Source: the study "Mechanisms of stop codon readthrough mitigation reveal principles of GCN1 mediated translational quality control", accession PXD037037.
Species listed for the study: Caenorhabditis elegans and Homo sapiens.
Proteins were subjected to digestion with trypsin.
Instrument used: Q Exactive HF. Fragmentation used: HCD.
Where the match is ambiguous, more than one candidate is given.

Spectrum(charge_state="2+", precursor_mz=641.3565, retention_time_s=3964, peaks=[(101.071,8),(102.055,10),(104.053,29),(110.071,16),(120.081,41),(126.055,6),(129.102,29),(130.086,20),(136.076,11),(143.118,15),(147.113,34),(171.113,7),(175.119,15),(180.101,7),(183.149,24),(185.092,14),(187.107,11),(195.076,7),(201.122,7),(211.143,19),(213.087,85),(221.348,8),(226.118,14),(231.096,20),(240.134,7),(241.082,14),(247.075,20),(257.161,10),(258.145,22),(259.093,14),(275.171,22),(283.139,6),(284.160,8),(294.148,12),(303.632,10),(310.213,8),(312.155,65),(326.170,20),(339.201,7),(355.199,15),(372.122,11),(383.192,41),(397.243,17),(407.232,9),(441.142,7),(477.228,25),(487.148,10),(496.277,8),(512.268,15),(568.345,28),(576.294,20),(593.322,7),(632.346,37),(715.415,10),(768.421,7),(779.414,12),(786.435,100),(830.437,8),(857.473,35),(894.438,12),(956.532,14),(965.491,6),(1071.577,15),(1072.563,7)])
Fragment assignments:
- y1 +K, 147.11
- y2 +Q, 275.17
- y4 +SD, 477.23
- y5 +V, 576.29
- y7 +PI, 786.44
- y8 +A, 857.47
- y9 +V, 956.53
- y10 +D, 1071.58
- b2 +IP, 211.14
- b3 +D, 326.17
- b5 +VA, 496.28
- b6 +P, 593.32
- y1-H2O, 129.10
- y1-NH3, 130.09
- y2-H2O, 257.16
- y2-NH3, 258.15
- y7-H2O, 768.42
- b4-H2O, 407.23
- a2, 183.15
- parent-H2O(2+), 632.35
- int. PIV, 310.21
- int. PDV, 312.16
- int. PDVA, 383.19
- int. PIVS, 397.24
- int. PIVSD, 512.27
- Q immonium, 101.07
Potential peptides: {"IPDVAPIVSDQK": "secure"}
Formula: C57H96N14O19
Monoisotopic mass: 1280.6976 Da
Backbone bonds with an ion: 9 of 11
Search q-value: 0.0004
Residues the ladder does not order: I1-P2, S9-D10